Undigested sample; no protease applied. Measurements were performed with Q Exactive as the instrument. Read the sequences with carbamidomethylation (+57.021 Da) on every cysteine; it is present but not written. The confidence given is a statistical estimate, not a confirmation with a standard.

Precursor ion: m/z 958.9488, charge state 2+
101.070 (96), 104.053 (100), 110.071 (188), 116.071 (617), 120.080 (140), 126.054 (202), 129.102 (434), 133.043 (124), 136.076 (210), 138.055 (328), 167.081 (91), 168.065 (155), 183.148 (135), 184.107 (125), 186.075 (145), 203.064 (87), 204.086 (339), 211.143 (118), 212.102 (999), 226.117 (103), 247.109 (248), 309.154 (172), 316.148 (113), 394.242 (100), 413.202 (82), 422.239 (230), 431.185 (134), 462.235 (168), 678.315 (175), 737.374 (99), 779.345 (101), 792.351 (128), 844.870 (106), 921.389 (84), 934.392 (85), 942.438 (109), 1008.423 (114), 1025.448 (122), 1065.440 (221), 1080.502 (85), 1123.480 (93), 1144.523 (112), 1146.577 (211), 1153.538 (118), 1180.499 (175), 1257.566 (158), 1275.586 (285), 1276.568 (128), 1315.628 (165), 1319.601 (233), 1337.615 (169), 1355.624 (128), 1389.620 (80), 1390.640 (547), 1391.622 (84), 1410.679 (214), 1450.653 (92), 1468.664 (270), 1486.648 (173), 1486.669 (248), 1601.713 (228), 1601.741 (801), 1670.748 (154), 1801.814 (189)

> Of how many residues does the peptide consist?
It contains 18 residues.

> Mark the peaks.
- 116.071: y(1) +P
- 247.109: y(2) +M
- 1123.480: y(10)
- 1180.499: y(11) +G
- 1390.640: y(13) +PI
- 1601.741: y(15) +PN
- 203.064: b(2) +SD
- 316.148: b(3) +I
- 413.202: b(4) +P
- 737.374: b(7) +NPI
- 1468.664: b(14)
- 1670.748: b(16) +TT
- 1801.814: b(17) +M
- 431.185: y(4)-H2O
- 1275.586: y(12)-H2O
- 1276.568: y(12)-NH3
- 1486.669: y(14)-H2O
- 792.351: y(15)-H2O(2+)
- 1450.653: b(14)-H2O
- 309.154: internal PNP
- 422.239: internal IPNP
- 462.235: internal KTTM
- 104.053: immonium M

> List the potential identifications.
SDIPNPIGSENSEKTTMP
Conf.: 99%

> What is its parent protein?
Alpha-S1-casein (CSN1S1, P02662, Bos taurus), residues 195 to 212.

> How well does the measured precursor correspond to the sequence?
Against the calculated m/z of 958.9489, the error is -0.1 ppm.